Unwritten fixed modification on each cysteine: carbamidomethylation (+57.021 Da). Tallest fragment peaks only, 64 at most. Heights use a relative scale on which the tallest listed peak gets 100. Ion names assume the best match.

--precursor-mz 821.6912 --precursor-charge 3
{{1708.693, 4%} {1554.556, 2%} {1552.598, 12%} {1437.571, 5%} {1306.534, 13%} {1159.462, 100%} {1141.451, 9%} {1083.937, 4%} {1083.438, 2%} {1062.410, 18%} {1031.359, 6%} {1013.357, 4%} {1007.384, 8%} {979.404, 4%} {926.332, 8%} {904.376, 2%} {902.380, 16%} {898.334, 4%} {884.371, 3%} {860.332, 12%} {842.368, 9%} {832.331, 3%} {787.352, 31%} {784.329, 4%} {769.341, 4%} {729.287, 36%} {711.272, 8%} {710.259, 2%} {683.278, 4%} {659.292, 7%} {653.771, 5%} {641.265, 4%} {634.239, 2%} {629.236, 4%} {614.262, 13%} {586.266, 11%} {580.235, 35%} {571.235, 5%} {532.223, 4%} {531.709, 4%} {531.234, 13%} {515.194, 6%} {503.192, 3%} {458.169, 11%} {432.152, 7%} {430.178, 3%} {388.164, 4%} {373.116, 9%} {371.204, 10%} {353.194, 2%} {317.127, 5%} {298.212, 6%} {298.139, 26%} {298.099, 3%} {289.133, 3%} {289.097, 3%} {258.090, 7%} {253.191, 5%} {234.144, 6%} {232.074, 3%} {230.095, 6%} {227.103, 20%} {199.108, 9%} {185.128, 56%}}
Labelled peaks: y2 = 234.144 | y3 = 371.204 | y4 = 531.234 | y5 = 659.292 | y7 = 787.352 | y8 = 902.380 | y9 = 1062.410 | y9++ = 531.709 | y10 = 1159.462 | y10++ = 580.235 | y11 = 1306.534 | y11++ = 653.771 | y12 = 1437.571 | y13 = 1552.598 | y15 = 1708.693 | y19++ = 1083.438 | b2 = 185.128 | b3 = 298.212 | y3-H2O = 353.194 | y7-H2O = 769.341 | y8-H2O = 884.371 | y10-H2O = 1141.451 | y10-H2O++ = 571.235 | int. PE-CO = 199.108 | int. PE = 227.103 | int. PC-CO = 230.095 | int. AC = 232.074 | int. PC = 258.090 | int. QC = 289.097 | int. CH = 298.099 | int. PEA = 298.139 | int. CGV = 317.127 | int. PCD = 373.116 | int. ACGV = 388.164 | int. CGVD = 432.152 | int. PEAC = 458.169 | int. PEACG = 515.194 | int. PEACGV = 614.262 | int. PCDGAQ = 629.236 | y19++ iso1 = 1083.937
Call: ALLPEACGVDMFPCDGAQCHSK - secure
Modifications: only the fixed ones
Calculated monoisotopic mass: 2462.0487 Da
Mass error: +1.2 ppm
Matched intensity: 77%
Backbone bonds with an ion: 14 of 21
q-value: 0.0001
Precursor neutral mass: 2462.052 Da

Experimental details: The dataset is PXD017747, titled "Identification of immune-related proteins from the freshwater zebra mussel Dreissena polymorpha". The origin of the sample is Dreissena polymorpha. The protein sample was treated with trypsin for digestion. Spectrometer: Q Exactive HF.